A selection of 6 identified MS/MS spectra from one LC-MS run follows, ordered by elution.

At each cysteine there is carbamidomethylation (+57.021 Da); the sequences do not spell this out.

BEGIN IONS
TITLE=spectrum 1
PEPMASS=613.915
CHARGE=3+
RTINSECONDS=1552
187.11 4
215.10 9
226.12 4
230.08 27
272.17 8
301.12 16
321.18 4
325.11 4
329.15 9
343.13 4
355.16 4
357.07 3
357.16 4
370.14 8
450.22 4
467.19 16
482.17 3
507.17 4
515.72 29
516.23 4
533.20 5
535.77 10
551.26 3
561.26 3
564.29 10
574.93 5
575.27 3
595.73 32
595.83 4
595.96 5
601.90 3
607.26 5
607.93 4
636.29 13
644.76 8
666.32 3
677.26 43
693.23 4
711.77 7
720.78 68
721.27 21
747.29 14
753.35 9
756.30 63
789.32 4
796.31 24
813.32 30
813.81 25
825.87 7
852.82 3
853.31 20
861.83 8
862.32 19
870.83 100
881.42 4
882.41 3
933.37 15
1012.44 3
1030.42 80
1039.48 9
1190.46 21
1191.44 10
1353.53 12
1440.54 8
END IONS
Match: VN[+0.9840]NASYCPHCGEESSK 95% or VNN[+0.9840]ASYCPHCGEESSK 5%
These differ only in where the modification sits.
Theoretical neutral mass: 1838.7200 Da | Measured neutral mass: 1838.723 Da
Explained peaks under the best match: 187.11 a2+ | 215.10 b2+ | 230.08 N[+0.9840]N internal | 301.12 N[+0.9840]NA internal | 321.18 y3+ | 329.15 b3+ | 450.22 y4+ | 467.19 y8++ | 482.17 ASYC internal | 515.72 y9++ | 595.73 y10++ | 636.29 y6+ | 677.26 y11++ | 711.77 y12-H2O++ | 720.78 y12++ | 747.29 y13-H2O++ | 756.30 y13++ | 796.31 y7+ | 813.32 y14++ | 861.83 y15-H2O++ | 862.32 y15-NH3++ | 870.83 y15++ | 933.37 y8+ | 1030.42 y9+ | 1190.46 y10+ | 1353.53 y11+

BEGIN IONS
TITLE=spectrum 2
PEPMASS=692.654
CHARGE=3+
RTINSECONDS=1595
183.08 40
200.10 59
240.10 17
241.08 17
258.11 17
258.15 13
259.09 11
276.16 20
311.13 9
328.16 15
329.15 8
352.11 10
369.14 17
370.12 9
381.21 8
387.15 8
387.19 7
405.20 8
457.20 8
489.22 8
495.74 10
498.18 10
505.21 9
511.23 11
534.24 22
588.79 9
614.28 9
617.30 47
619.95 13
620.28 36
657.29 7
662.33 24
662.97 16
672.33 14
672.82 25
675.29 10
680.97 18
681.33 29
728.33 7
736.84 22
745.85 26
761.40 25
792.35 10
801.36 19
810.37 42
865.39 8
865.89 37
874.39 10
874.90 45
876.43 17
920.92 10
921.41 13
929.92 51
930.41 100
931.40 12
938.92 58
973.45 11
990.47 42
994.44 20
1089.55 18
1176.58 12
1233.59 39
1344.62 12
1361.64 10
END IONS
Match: AQQQ[+0.9840]EEQGSVNDVKEEEK 85% or AQQ[+0.9840]QEEQGSVNDVKEEEK 15%
These differ only in where the modification sits.
Theoretical neutral mass: 2074.9291 Da | Measured neutral mass: 2074.940 Da
Explained peaks under the best match: 183.08 b2-NH3+ | 200.10 b2+ | 241.08 Q[+0.9840]E-H2O internal | 258.11 QQ[+0.9840] internal | 258.15 y2-H2O+ | 259.09 Q[+0.9840]E internal | 276.16 y2+ | 311.13 b3-NH3+ | 328.16 b3+ | 329.15 VND internal | 369.14 QQ[+0.9840]E-H2O internal | 381.21 y6++ | 387.15 QQ[+0.9840]E internal | 387.19 y3-H2O+ | 405.20 y3+ | 457.20 b4+ | 495.74 y8++ | 534.24 y4+ | 588.79 y10++ | 617.30 y11++ | 662.33 y5+ | 672.33 y12-H2O++ | 672.82 y12-NH3++ | 681.33 y12++ | 736.84 y13-H2O++ | 745.85 y13++ | 761.40 y6+ | 801.36 y14-H2O++ | 810.37 y14++ | 865.89 y15-H2O++ | 874.90 y15++ | 876.43 y7+ | 929.92 y16-H2O++ | 930.41 y16-NH3++ | 938.92 y16++ | 973.45 y8-NH3+ | 990.47 y8+ | 994.44 y17-NH3++ | 1089.55 y9+ | 1176.58 y10+ | 1233.59 y11+ | 1344.62 y12-NH3+ | 1361.64 y12+

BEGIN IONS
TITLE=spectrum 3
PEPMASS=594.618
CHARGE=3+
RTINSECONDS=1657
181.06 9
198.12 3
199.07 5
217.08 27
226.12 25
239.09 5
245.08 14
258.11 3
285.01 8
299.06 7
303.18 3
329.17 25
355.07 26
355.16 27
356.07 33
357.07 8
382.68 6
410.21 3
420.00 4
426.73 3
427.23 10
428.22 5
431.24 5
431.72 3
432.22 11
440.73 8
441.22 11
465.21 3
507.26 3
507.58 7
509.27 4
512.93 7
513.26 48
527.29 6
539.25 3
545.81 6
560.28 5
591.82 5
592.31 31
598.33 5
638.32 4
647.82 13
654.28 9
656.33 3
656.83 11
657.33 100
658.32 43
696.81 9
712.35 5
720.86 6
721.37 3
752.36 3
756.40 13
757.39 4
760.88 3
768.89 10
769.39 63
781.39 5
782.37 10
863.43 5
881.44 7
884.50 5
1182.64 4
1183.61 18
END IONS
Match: DEPQEPSN[+0.9840]KVPEQQR 95%
Theoretical neutral mass: 1780.8228 Da | Measured neutral mass: 1780.832 Da
Explained peaks: 198.12 PQ-CO internal | 217.08 a2+ | 226.12 PQ internal | 245.08 b2+ | 258.11 QE internal | 303.18 y2+ | 329.17 y5++ | 355.16 EPQ internal | 431.24 y3+ | 513.26 y13+++ | 527.29 PSN[+0.9840]KV internal | 560.28 y4+ | 592.31 y10++ | 647.82 y11-H2O++ | 654.28 PQEPSN[+0.9840] internal | 656.83 y11++ | 657.33 y5+ | 712.35 y12-NH3++ | 720.86 y12++ | 756.40 y6+ | 769.39 y13++ | 884.50 y7+ | 1183.61 y10+

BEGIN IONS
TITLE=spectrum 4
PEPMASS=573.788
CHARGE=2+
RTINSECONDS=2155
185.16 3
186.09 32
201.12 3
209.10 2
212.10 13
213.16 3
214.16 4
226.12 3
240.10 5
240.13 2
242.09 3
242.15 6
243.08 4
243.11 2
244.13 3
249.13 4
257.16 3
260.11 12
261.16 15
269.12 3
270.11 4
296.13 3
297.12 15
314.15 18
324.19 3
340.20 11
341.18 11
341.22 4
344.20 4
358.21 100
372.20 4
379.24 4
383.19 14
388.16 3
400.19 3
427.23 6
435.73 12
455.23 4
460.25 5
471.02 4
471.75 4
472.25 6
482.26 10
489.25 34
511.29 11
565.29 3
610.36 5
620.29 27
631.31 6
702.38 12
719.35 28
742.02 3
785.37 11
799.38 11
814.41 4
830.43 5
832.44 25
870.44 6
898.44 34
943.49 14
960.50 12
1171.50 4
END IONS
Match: GQQLVMMPNK isolated at M+1 90%
Theoretical neutral mass: 1144.5733 Da | Measured neutral mass: 1145.561 Da (M+1 peak)
Explained peaks: 185.16 LV-CO internal | 186.09 b2+ | 212.10 PN internal | 213.16 LV internal | 214.16 QL-CO internal | 242.15 QL internal | 244.13 y2-NH3+ | 261.16 y2+ | 296.13 b3-H2O+ | 297.12 b3-NH3+ | 314.15 b3+ | 340.20 y3-H2O+ | 341.18 y3-NH3+ | 341.22 QLV internal | 344.20 LVM internal | 358.21 y3+ | 427.23 b4+ | 489.25 y4+ | 620.29 y5+ | 719.35 y6+ | 832.44 y7+ | 960.50 y8+

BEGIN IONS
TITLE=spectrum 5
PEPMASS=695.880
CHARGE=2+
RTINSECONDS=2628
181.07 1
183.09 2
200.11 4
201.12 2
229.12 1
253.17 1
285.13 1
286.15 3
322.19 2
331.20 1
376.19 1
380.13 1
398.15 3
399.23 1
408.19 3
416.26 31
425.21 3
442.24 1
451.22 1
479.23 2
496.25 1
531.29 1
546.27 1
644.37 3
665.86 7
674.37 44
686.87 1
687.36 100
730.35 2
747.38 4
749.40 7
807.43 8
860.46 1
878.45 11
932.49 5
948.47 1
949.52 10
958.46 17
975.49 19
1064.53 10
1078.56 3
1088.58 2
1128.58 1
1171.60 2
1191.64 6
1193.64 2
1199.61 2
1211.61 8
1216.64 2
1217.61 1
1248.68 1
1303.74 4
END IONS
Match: [+43.0058]-RLEAAYLDLQR 99%
Theoretical neutral mass: 1389.7365 Da | Measured neutral mass: 1389.745 Da
Explained peaks: 200.11 b1+ | 201.12 LD-CO internal | 229.12 LD internal | 286.15 y2-NH3+ | 399.23 y3-NH3+ | 416.26 y3+ | 425.21 b3-NH3+ | 442.24 b3+ | 496.25 b4-NH3+ | 531.29 y4+ | 644.37 y5+ | 686.87 p-H2O++ | 687.36 p-NH3++ | 730.35 b6-NH3+ | 747.38 b6+ | 807.43 y6+ | 860.46 b7+ | 932.49 y8-NH3+ | 949.52 y8+ | 958.46 b8-NH3+ | 975.49 b8+ | 1078.56 y9+ | 1088.58 b9+ | 1191.64 y10+ | 1199.61 b10-NH3+ | 1216.64 b10+

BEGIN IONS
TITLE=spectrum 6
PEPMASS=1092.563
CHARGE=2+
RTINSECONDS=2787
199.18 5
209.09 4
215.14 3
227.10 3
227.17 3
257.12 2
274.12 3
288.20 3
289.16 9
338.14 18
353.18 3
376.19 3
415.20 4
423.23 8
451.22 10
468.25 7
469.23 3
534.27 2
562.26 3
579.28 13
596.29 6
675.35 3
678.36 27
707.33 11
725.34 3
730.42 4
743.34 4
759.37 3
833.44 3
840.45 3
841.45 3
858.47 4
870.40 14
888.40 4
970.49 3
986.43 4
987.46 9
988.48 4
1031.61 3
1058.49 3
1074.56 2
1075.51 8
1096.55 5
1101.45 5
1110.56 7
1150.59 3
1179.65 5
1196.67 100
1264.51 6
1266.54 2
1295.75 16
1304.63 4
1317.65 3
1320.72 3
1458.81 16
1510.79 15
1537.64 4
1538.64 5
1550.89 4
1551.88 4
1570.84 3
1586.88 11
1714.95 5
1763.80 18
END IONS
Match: EPELQQYVPQLQNNTILR isolated at M+1 90%
Theoretical neutral mass: 2182.1382 Da | Measured neutral mass: 2183.111 Da (M+1 peak)
Explained peaks: 199.18 IL-CO internal | 209.09 b2-H2O+ | 215.14 TI internal | 227.10 b2+ | 227.17 IL internal | 257.12 QQ internal | 288.20 y2+ | 338.14 b3-H2O+ | 451.22 b4-H2O+ | 468.25 PELQ internal | 469.23 b4+ | 579.28 b5-H2O+ | 707.33 b6-H2O+ | 725.34 b6+ | 730.42 y6+ | 759.37 PELQQY internal | 840.45 y7-H2O+ | 841.45 y7-NH3+ | 858.47 y7+ | 870.40 b7-H2O+ | 888.40 b7+ | 1179.65 y10-NH3+ | 1196.67 y10+ | 1295.75 y11+ | 1458.81 y12+ | 1586.88 y13+ | 1714.95 y14+

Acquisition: Sampled organism(s): Homo sapiens. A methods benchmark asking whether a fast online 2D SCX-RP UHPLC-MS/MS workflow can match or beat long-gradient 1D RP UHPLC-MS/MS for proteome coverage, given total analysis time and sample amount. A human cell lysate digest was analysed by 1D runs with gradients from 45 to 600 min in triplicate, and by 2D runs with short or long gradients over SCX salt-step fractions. Experimental condition: run type: fraction series; material: cell lysate tryptic digest; method: 2D SCX-RP UHPLC-MS/MS, short gradients; fraction: SCX 20 mM salt step. Protease for the digest: trypsin. The peptide ions were fragmented by HCD.